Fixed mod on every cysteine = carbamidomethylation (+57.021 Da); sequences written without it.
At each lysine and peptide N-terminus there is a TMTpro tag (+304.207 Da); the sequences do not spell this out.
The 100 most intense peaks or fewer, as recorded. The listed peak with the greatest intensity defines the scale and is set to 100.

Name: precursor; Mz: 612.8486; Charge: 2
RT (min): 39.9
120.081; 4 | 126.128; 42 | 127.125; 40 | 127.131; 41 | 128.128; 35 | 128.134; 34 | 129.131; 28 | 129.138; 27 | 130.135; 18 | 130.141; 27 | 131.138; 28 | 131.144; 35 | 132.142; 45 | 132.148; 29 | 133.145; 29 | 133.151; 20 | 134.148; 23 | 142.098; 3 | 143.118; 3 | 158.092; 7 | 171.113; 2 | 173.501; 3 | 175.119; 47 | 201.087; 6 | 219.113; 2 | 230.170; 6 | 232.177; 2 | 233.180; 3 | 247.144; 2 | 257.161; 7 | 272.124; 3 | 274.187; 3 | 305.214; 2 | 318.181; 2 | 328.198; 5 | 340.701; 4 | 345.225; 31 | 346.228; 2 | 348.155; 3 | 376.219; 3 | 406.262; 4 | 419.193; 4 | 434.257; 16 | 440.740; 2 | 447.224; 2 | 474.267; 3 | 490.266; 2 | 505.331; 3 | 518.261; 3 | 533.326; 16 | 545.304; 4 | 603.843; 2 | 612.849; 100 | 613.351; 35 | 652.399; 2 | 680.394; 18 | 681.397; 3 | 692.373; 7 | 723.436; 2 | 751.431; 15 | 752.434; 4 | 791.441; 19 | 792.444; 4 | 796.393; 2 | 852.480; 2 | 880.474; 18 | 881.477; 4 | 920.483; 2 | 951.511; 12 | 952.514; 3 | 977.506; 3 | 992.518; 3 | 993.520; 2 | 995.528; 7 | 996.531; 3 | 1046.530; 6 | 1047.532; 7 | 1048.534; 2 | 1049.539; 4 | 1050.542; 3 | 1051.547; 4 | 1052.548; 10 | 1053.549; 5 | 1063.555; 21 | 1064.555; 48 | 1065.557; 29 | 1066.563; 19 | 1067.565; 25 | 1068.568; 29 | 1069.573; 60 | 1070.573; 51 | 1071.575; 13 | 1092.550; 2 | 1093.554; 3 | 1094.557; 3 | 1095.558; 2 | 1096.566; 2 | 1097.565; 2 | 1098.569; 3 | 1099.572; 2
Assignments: [(120.08, "F immonium"), (126.13, "tag reporter"), (127.13, "tag reporter"), (127.13, "tag reporter"), (128.13, "tag reporter"), (128.13, "tag reporter"), (129.13, "tag reporter"), (129.14, "tag reporter"), (130.14, "tag reporter"), (130.14, "tag reporter"), (131.14, "tag reporter"), (131.14, "tag reporter"), (132.14, "tag reporter"), (132.15, "tag reporter"), (133.15, "tag reporter"), (133.15, "tag reporter"), (134.15, "tag reporter"), (143.12, "int. AV-CO"), (158.09, "y_1-NH3"), (171.11, "int. AV"), (175.12, "y_1"), (201.09, "int. AE"), (219.11, "int. FA"), (247.14, "int. VF"), (257.16, "y_2-NH3"), (272.12, "int. AEA"), (274.19, "y_2"), (305.21, "tag ion"), (318.18, "int. VFA"), (328.20, "y_3-NH3"), (345.23, "y_3"), (346.23, "y_3 isotope"), (348.16, "int. FAE"), (406.26, "a_1"), (419.19, "int. FAEA"), (434.26, "b_1"), (447.22, "int. VFAE"), (474.27, "y_4"), (505.33, "a_2"), (533.33, "b_2"), (545.30, "y_5"), (603.84, "prec-H2O++"), (612.85, "prec++"), (613.35, "prec++ isotope"), (652.40, "a_3"), (680.39, "b_3"), (681.40, "b_3 isotope"), (692.37, "y_6"), (723.44, "a_4"), (751.43, "b_4"), (752.43, "b_4 isotope"), (791.44, "y_7"), (792.44, "y_7 isotope"), (852.48, "a_5"), (880.47, "b_5"), (881.48, "b_5 isotope"), (951.51, "b_6"), (952.51, "b_6 isotope")]
Best hit: EVFAEAVR
Match confidence: 0.99
Elemental formula: C49[13C]7H90N12[15N]2O16
Calculated mass: 1223.6835 Da
Mass error: -0.7 ppm
Intensity explained: 70%
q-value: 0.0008
Taxon: Rattus norvegicus
Order taken from the database: none

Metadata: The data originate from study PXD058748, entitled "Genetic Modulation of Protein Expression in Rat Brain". Sample species: Rattus norvegicus. The sample: material: whole brain. Enzymatic digestion was performed using trypsin. The spectra come from Orbitrap Fusion, and fragmentation was by HCD.